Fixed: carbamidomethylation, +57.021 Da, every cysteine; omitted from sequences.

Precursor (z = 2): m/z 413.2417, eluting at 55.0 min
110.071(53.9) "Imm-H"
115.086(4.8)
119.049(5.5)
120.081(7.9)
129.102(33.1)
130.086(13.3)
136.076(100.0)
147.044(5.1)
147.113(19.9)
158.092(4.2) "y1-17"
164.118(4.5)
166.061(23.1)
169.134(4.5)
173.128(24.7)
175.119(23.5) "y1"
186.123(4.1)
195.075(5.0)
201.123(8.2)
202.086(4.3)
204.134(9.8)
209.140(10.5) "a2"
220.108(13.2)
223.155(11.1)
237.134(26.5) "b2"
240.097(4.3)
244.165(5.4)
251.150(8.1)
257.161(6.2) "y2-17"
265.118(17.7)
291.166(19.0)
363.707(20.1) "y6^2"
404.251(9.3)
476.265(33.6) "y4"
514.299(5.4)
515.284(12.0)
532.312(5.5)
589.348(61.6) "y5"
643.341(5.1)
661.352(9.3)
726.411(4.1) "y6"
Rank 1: VHLAMVR [98%]
Modifications: none
Chemical formula: C36H64N12O8S
Theoretical neutral mass: 824.4691 Da
Source protein: Eukaryotic elongation factor 2 kinase (Eef2k, O08796)
Observed mass: 824.469 Da

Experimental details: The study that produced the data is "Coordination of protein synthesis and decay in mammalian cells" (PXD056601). The sample was taken from Mus musculus. The peptides result from digestion with trypsin. Acquired on Orbitrap Exploris 480 with HCD.